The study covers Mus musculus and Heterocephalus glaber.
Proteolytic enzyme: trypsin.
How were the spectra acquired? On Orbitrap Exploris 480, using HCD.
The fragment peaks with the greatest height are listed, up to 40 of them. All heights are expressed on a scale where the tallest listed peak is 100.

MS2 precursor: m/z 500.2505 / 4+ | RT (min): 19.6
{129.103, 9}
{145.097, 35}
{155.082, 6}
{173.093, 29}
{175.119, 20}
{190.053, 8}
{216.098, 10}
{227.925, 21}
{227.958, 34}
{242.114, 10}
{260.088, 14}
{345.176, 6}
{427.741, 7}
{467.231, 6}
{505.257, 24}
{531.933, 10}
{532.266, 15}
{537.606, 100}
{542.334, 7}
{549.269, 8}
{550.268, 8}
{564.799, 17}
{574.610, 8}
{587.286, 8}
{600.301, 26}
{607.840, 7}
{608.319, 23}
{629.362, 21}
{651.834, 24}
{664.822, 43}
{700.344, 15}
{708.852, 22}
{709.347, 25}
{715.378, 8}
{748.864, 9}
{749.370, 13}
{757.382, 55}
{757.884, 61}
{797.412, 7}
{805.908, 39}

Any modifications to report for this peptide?
No, none to report.

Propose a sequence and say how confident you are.
ATSQPPNSSEAGRKPWER
Confidence in the match: secure
Runners-up: -

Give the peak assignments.
175.119 is y1, 587.286 is y4, 564.799 is y9²⁺, 608.319 is y10²⁺, 651.834 is y11²⁺, 708.852 is y12²⁺, 757.382 is y13²⁺, 505.257 is y13³⁺, 805.908 is y14²⁺, 537.606 is y14³⁺, 173.093 is b2, 427.741 is y6-NH3²⁺, 700.344 is y12-NH3²⁺, 748.864 is y13-NH3²⁺, 155.082 is b2-H2O, 242.114 is b3-H2O, 467.231 is b5-H2O, 145.097 is a2, 216.098 is int(SQ), 749.370 is y13-NH3²⁺ M+1, 757.884 is y13²⁺ M+1

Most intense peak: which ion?
Identity of m/z 537.606: y14³⁺ - the last 14 residues (PPNSSEAGRKPWER), charge 3+.

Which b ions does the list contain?
b2.

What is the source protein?
Ena/VASP-like protein (Evl, P70429, Mus musculus), residues 309 to 326.

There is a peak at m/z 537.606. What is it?
The ion y14³⁺ accounts for m/z 537.606: the last 14 residues (PPNSSEAGRKPWER), charge 3+.